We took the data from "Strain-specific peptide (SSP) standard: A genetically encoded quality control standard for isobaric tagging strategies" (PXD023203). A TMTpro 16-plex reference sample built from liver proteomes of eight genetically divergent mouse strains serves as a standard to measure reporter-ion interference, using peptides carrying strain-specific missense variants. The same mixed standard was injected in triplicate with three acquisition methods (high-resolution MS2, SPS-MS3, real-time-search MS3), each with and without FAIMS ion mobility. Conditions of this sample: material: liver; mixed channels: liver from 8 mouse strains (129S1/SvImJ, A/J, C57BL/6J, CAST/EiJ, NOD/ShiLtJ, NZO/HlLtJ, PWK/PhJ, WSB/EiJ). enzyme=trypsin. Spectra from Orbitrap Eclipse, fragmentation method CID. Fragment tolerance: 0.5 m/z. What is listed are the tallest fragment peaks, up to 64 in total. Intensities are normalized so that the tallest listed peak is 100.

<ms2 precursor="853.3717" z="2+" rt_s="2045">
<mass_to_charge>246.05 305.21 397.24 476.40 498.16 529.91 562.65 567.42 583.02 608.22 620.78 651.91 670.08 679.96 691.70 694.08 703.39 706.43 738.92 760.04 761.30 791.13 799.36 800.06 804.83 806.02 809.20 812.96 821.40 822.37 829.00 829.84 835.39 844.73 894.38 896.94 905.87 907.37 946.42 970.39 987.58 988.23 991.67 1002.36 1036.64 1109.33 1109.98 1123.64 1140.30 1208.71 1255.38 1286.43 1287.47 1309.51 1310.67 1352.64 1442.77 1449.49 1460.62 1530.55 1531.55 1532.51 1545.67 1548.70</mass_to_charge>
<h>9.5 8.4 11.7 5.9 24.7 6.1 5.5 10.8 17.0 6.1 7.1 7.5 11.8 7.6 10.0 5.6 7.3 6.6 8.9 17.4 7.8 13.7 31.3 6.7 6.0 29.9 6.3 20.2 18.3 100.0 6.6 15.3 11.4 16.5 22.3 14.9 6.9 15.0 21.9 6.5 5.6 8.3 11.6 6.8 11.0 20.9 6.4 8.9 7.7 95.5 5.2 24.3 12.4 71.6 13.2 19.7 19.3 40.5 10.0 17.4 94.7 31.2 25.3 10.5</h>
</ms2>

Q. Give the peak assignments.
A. {"y_2": 246.05, "y_3": 397.24, "y_4": 498.16, "b_2": 583.02, "b_3": 670.08, "y_6": 760.04, "b_4": 799.36, "y_7": 907.37, "b_5": 946.42, "b_6": 1109.33, "b_7": 1208.71, "y_10": 1286.43, "y_10 M+1": 1287.47, "b_8": 1309.51, "b_8 M+1": 1310.67, "b_9": 1460.62, "b_10": 1531.55, "b_10 M+1": 1532.51}

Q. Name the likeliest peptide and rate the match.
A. [+304.2071]-DYSEM[+15.9949]YVTC[+47.9847]AR 90%

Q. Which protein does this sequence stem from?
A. Regucalcin (Rgn, Q64374), residues 254 to 264.

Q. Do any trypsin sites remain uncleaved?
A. No missed cleavages.

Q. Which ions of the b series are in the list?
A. b2, b3, b4, b5, b6, b7, b8, b9 and b10.